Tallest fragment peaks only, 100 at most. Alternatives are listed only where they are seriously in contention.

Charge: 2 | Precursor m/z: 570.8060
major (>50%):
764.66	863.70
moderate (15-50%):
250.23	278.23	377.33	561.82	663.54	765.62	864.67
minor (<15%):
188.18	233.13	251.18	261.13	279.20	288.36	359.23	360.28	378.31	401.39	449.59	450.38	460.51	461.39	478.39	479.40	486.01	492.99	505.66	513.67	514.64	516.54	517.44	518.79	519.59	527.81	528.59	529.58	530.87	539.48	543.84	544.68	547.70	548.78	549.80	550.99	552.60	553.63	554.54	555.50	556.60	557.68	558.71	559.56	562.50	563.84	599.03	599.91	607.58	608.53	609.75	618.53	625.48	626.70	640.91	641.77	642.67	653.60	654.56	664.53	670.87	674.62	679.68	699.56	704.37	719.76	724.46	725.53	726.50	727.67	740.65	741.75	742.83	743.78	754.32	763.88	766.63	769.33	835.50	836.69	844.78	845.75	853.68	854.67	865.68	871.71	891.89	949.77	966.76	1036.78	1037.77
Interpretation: NYVTFDILR
How sure: confident, 99%
Next best: -
Chemical formula: C53H81N13O15
Theoretical neutral mass: 1139.5975 Da
Intensity explained: 70%
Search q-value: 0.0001
Residues the ladder does not order: N1-Y2
Assigned peaks: 288.36 -> y2 | 401.39 -> y3 | 516.54 -> y4 | 663.54 -> y5 | 764.66 -> y6 | 863.70 -> y7 | 278.23 -> b2 | 377.33 -> b3 | 478.39 -> b4 | 853.68 -> b7 | 966.76 -> b8 | 360.28 -> b3-NH3 | 461.39 -> b4-NH3 | 835.50 -> b7-H2O | 250.23 -> a2 | 561.82 -> precursor-H2O++ | 378.31 -> b3 13C | 479.40 -> b4 13C | 517.44 -> y4 13C | 664.53 -> y5 13C | 765.62 -> y6 13C | 854.67 -> b7 13C | 864.67 -> y7 13C

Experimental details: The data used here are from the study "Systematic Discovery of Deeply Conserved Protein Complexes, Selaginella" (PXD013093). Species: Selaginella moellendorffii. Recorded for this sample: run type: fraction series; material: green tissue; extract: native protein extract, size exclusion chromatography; fraction: SEC fraction 20. The proteins were cleaved with trypsin. Note that the instrument was Orbitrap Fusion Lumos. The fragment scans are low resolution (about ±0.5 m/z).